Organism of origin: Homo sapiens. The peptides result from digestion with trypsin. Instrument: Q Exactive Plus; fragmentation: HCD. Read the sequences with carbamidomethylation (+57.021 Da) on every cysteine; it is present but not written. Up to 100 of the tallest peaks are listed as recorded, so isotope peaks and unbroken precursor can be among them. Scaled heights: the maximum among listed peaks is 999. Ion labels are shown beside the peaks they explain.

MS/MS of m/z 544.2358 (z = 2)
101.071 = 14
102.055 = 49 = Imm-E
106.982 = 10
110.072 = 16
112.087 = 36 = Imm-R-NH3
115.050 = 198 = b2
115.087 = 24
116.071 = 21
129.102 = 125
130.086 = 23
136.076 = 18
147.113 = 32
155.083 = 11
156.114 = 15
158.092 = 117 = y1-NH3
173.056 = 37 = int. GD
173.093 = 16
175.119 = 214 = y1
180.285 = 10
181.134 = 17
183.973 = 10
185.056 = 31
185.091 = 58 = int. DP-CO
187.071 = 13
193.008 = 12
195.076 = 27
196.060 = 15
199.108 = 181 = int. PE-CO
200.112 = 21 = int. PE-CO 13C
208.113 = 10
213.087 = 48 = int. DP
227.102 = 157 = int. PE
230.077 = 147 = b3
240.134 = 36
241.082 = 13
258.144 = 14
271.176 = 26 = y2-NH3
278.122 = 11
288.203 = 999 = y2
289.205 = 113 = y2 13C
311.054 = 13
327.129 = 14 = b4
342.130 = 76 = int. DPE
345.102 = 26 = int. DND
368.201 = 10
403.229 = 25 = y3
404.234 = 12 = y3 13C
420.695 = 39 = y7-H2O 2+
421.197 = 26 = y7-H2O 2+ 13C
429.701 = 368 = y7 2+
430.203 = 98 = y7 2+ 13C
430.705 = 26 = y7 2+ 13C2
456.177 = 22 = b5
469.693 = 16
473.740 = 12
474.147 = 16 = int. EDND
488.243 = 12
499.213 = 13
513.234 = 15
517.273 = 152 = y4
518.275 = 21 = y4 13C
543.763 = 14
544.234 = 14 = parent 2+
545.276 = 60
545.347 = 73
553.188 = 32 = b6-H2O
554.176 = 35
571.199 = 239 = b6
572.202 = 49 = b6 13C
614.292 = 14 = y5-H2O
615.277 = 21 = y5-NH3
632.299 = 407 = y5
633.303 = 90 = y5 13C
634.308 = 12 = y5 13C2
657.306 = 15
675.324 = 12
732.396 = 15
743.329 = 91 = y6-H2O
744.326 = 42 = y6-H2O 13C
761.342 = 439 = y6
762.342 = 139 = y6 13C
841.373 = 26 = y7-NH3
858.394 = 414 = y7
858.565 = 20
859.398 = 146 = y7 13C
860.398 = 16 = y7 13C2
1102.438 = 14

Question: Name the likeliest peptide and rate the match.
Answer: GGDPEDNDIR
Estimated confidence: firm

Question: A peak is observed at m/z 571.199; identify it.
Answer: Peak m/z 571.199 -> b6: the first 6 residues (GGDPED), charge 1+.

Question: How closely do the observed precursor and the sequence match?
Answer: The m/z calculates to 544.2362, so the error is -0.7 ppm.